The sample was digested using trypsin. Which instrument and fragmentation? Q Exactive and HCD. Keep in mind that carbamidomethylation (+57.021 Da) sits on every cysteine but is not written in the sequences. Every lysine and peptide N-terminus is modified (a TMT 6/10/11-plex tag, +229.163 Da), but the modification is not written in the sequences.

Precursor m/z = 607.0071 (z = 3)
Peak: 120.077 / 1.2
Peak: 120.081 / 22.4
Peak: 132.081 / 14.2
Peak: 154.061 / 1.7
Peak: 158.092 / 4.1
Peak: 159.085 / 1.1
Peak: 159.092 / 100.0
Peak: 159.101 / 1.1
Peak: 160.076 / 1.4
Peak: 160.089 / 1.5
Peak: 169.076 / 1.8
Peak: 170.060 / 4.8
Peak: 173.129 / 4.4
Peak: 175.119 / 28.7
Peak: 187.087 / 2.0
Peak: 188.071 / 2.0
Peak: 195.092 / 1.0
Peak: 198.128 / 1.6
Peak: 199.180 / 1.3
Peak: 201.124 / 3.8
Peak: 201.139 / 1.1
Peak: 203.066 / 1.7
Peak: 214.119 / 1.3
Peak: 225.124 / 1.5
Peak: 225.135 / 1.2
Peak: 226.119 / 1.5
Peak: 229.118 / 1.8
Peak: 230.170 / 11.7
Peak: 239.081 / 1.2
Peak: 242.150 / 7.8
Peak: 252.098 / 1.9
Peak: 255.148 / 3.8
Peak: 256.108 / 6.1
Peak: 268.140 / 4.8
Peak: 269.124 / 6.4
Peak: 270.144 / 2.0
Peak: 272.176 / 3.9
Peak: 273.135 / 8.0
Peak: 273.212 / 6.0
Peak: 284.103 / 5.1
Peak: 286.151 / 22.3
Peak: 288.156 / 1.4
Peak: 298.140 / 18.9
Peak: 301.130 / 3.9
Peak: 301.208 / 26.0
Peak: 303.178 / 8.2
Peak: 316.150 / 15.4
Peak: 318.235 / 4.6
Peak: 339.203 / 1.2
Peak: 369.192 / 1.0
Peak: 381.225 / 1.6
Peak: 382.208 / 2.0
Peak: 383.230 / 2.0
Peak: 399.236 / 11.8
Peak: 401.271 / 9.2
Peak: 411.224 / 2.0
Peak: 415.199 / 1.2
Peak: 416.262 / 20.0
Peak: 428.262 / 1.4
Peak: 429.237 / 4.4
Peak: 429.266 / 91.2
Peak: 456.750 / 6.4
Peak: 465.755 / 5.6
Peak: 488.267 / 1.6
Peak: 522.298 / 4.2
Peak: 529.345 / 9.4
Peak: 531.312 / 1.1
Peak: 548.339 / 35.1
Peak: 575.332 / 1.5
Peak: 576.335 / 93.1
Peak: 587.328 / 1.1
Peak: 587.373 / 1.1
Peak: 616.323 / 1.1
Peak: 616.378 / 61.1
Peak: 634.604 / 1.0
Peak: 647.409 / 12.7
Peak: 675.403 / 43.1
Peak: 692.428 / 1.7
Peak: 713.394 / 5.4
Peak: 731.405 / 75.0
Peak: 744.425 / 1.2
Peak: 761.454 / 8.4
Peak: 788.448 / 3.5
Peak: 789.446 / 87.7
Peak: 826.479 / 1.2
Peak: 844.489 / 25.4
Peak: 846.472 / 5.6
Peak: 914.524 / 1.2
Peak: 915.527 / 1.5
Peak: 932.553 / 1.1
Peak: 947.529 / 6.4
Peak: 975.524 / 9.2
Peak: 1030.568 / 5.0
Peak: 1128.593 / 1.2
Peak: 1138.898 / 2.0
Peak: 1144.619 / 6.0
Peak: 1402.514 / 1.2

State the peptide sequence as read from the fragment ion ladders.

Precursor at m/z 607.0071 and 3+, hence neutral mass 1817.999 Da.

y ladder as read from the C-terminus, with water plus a proton (19.018) as the base:
y1 175.119: +156.101 = R
y2 303.178: +128.059 = Q
y3 416.262: +113.084 = L/I
y4 529.345: +113.083 = L/I
y5 616.378: +87.033 = S
y6 731.405: +115.027 = D
y7 844.489: +113.084 = L/I
y8 1030.568: +186.079 = W
y9 1144.619: +114.051 = N
From the last y ion to the whole peptide (MH+): 674.39 = residues left unassigned

b ions read from the N-terminal end; the starting point is a proton (1.007):
b1 301.208: +300.201 = A with the terminal +229.16
b2 429.266: +128.058 = Q
b3 576.335: +147.069 = F
b4 675.403: +99.068 = V
b5 789.446: +114.043 = N
b6 975.524: +186.078 = W

This spectrum was matched to AQFVNWIDSIIQR, which has a computed mass of 1817.999 Da. Telling L from I takes more than these masses.

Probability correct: 99%
Peak labels: 159.092 [W immonium] | 576.335 [b3] | 429.266 [b2] | 789.446 [b5] | 731.405 [y6] | 616.378 [y5] | 675.403 [b4] | 548.339 [a3] | 175.119 [y1] | 301.208 [b1] | 844.489 [y7] | 120.081 [F immonium] | 286.151 [y2-NH3] | 416.262 [y3] | 298.140 [internal-IDS-H2O] | 316.150 [internal-IDS] | 647.409 [a4] | 399.236 [y3-NH3] | 230.170 [tag ion] | 529.345 [y4] | 401.271 [a2] | 975.524 [b6] | 761.454 [a5] | 303.178 [y2] | 273.135 [internal-NW-CO] | 242.150 [internal-IQ] | 947.529 [a6] | 1144.619 [y9] | 273.212 [a1] | 713.394 [y6-H2O] | 1030.568 [y8] | 429.237 [internal-IDSI] | 173.129 [internal-SI-CO] | 158.092 [y1-NH3] | 301.130 [internal-NW] | 201.124 [internal-SI] | 229.118 [internal-ID] | 203.066 [internal-DS] | 214.119 [internal-VN] | 415.199 [internal-WID] | 826.479 [y7-H2O]